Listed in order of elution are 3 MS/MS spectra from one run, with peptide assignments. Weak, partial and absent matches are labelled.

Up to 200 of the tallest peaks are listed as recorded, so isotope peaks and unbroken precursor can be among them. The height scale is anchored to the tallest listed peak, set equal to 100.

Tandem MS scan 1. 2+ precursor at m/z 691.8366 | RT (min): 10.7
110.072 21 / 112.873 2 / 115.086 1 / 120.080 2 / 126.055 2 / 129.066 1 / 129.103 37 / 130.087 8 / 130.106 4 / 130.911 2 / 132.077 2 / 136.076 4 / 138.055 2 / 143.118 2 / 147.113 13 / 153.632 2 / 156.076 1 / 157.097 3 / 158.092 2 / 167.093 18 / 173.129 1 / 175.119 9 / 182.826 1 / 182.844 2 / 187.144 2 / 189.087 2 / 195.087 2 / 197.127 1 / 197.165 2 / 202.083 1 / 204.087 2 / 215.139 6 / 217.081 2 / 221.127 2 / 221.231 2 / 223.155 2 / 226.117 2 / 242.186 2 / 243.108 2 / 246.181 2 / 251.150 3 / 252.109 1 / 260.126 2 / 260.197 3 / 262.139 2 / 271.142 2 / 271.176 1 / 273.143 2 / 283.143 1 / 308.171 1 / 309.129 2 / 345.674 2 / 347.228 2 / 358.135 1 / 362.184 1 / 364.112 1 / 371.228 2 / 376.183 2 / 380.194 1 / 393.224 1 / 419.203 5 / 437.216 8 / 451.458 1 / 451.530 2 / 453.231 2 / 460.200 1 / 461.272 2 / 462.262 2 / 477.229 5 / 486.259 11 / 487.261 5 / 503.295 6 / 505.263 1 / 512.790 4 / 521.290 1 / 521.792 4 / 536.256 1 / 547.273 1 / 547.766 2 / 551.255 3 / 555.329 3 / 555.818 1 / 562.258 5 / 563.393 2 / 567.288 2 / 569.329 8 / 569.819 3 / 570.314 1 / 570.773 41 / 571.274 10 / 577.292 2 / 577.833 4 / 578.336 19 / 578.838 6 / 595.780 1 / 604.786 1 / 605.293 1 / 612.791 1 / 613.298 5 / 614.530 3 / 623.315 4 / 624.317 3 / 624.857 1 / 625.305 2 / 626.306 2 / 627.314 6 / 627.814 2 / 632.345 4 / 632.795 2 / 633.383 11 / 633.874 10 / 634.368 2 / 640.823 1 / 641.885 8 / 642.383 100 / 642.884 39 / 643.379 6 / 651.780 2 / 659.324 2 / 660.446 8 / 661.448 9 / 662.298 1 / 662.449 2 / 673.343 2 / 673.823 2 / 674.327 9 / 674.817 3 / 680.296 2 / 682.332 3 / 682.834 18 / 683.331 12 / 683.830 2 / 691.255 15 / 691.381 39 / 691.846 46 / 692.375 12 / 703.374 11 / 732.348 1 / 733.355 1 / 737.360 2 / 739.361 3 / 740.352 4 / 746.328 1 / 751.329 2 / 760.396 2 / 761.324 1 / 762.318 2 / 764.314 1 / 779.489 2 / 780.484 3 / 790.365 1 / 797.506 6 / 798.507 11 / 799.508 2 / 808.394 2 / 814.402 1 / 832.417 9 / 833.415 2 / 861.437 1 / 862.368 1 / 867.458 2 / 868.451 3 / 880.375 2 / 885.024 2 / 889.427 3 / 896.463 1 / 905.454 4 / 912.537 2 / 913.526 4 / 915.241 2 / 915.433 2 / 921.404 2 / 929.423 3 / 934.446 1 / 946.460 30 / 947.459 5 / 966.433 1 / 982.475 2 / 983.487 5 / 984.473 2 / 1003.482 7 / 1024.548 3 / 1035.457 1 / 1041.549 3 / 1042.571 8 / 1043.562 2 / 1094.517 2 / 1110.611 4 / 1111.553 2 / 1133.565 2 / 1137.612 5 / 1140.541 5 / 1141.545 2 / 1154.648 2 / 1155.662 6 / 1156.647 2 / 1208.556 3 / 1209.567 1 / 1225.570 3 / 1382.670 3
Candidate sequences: {"EIH[+57.0215]NEAESQLR": "more likely than not"}
Ions assigned: imm(H) at 110.072; y1-NH3 at 158.092; y1 at 175.119; a2 at 215.139; y2-NH3 at 271.176; b3-H2O at 419.203; b3 at 437.216; y4 at 503.295; b4 at 551.255; y9-NH3^2 at 562.258; y9^2 at 570.773; y9^2 iso1 at 571.274; b10-H2O^2 at 595.780; b10^2 at 604.786; b10^2 iso1 at 605.293; y10^2 at 627.314; y10^2 iso1 at 627.814; b5 at 680.296; parent-H2O^2 at 682.834; parent-H2O^2 iso1 at 683.331; parent-H2O^2 iso2 at 683.830; y6 at 703.374; y7-H2O at 814.402; y7 at 832.417; y7 iso1 at 833.415; b7-H2O at 862.368; b7 at 880.375; y8 at 946.460; y8 iso1 at 947.459; y9 at 1140.541; y9 iso1 at 1141.545; b10 at 1208.556; b10 iso1 at 1209.567; parent at 1382.670

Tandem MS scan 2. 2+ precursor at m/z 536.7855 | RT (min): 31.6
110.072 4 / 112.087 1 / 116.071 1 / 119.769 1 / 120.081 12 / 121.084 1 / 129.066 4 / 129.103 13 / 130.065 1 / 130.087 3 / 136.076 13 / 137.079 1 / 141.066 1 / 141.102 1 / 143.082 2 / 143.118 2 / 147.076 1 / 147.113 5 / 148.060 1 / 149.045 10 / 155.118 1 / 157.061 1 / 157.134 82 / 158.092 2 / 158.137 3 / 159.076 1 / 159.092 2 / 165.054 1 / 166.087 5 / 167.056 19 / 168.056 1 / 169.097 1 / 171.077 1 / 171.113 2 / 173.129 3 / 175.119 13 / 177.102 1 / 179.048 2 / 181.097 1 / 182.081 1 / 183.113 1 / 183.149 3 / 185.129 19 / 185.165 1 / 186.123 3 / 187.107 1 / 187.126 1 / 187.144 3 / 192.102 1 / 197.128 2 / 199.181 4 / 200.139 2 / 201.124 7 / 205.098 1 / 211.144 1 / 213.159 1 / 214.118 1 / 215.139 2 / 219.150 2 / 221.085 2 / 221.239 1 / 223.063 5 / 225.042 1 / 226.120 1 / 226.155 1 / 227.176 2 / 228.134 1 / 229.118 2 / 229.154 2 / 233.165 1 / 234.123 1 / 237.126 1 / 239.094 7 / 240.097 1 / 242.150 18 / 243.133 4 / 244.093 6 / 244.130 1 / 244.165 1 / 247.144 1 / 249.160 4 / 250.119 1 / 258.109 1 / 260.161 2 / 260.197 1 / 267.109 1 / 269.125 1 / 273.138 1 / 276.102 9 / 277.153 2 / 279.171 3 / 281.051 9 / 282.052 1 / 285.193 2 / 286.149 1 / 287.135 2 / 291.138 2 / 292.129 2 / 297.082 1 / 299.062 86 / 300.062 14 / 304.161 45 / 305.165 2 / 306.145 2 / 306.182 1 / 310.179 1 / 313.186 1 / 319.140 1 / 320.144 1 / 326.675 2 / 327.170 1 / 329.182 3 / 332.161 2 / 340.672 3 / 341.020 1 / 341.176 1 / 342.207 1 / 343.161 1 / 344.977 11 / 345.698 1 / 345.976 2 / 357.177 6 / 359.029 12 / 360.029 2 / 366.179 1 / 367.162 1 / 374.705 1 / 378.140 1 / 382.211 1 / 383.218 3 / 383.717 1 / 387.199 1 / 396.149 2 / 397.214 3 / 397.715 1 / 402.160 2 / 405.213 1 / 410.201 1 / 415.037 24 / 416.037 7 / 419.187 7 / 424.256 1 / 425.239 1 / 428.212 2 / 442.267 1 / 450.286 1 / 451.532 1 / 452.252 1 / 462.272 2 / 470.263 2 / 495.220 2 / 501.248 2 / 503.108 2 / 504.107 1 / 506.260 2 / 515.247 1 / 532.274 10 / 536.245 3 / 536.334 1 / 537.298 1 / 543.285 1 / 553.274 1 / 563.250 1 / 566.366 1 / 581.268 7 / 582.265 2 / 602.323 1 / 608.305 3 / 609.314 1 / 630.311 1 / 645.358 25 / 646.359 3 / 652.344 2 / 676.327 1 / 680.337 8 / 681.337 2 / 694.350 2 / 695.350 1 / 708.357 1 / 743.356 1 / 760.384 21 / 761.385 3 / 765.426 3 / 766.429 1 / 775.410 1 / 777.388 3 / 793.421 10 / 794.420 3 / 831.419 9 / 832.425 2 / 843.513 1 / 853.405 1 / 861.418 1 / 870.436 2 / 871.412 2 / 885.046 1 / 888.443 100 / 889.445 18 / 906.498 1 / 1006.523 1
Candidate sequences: {"AIGADLIDER": "almost certain"}
Ions assigned: imm(R-NH3) at 112.087; int. GA at 129.066; int. IG-CO at 143.118; a2 at 157.134; y1-NH3 at 158.092; a2 iso1 at 158.137; int. IG at 171.113; y1 at 175.119; b2 at 185.129; int. LI-CO at 199.181; int. DL-CO at 201.124; int. LI at 227.176; int. DL at 229.118; b3 at 242.150; int. GAD at 244.093; a4 at 285.193; y2-H2O at 286.149; y2-NH3 at 287.135; y2 at 304.161; y2 iso1 at 305.165; b4 at 313.186; int. IGAD at 357.177; y3-NH3 at 402.160; b5-H2O at 410.201; y3 at 419.187; b5 at 428.212; y4-NH3 at 515.247; y4 at 532.274; y5 at 645.358; y5 iso1 at 646.359; y6-NH3 at 743.356; y6 at 760.384; y6 iso1 at 761.385; y7 at 831.419; y7 iso1 at 832.425; y8-H2O at 870.436; y8-NH3 at 871.412; y8 at 888.443; y8 iso1 at 889.445

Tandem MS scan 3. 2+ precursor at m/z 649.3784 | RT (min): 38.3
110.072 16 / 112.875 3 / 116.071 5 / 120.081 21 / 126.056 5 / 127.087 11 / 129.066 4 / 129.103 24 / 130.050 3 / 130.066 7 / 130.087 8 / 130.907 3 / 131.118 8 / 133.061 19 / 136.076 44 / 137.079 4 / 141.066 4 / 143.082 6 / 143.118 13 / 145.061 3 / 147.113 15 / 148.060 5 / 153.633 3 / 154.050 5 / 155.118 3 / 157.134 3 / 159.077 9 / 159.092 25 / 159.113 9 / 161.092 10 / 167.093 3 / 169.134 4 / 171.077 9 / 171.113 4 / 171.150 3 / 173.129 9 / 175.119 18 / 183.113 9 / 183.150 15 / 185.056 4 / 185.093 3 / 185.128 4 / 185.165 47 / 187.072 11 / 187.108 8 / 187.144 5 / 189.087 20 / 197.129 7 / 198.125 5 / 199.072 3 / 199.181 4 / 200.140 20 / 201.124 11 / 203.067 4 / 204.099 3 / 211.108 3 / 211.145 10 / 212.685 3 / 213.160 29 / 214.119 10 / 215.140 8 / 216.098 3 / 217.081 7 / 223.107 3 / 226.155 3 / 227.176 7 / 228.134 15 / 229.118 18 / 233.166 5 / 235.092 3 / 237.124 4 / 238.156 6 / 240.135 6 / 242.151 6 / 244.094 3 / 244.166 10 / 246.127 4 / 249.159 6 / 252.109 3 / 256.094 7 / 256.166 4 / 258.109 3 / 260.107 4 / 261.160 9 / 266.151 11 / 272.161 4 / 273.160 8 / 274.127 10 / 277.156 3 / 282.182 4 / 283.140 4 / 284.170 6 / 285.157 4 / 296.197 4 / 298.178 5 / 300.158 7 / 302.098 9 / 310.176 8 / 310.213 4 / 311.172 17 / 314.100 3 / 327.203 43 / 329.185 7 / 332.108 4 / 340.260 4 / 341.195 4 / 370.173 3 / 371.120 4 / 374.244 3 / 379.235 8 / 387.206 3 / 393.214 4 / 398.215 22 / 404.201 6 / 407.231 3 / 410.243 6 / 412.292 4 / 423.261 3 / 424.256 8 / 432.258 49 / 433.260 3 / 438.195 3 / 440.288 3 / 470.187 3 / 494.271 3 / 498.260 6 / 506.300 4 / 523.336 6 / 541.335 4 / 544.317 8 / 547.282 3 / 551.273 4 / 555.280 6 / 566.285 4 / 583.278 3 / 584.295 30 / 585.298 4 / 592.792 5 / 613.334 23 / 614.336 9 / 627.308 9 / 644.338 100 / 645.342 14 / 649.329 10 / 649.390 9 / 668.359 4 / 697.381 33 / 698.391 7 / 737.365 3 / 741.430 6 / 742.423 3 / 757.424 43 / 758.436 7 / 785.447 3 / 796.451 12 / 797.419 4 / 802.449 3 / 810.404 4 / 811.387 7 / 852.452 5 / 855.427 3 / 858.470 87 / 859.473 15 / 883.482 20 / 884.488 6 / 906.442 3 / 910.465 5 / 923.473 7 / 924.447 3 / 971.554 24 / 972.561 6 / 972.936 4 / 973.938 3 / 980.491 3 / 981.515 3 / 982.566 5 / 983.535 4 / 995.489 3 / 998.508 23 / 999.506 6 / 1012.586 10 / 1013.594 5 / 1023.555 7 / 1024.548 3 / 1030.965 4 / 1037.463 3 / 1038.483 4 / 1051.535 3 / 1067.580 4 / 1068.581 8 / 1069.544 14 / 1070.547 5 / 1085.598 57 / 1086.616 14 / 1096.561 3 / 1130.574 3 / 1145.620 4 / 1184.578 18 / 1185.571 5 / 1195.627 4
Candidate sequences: {"IVNLTLPDGTVR": "almost certain"}
Ions assigned: y1 at 175.119; a2 at 185.165; b2 at 213.160; b3-NH3 at 310.176; int. NLT-H2O at 311.172; b3 at 327.203; int. NLT at 329.185; a4 at 412.292; b4-NH3 at 423.261; y4 at 432.258; y4 iso1 at 433.260; b4 at 440.288; b5 at 541.335; y5 at 547.282; y6-NH3 at 627.308; y6 at 644.338; y6 iso1 at 645.342; y7 at 757.424; y8 at 858.470; y8 iso1 at 859.473; y9 at 971.554; y9 iso1 at 972.561; y10-H2O at 1067.580; y10-NH3 at 1068.581; y10 at 1085.598

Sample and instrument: The specimen is from Saccharomyces cerevisiae. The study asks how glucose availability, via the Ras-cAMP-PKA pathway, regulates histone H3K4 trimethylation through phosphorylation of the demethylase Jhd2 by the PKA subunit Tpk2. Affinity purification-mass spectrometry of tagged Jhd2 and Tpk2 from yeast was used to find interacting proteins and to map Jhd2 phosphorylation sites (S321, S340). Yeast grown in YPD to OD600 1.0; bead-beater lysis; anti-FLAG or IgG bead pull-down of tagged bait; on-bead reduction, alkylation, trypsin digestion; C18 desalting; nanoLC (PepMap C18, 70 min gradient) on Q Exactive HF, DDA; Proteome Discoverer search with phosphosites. The sample: material: affinity-purified protein complexes from cell lysate; medium: YPD rich medium; time: grown to OD600 1.0; extract: anti-FLAG or IgG bead affinity purification, on-bead trypsin digest. The peptides result from digestion with trypsin. Tandem mass spectra were obtained on Q Exactive HF by means of HCD fragmentation.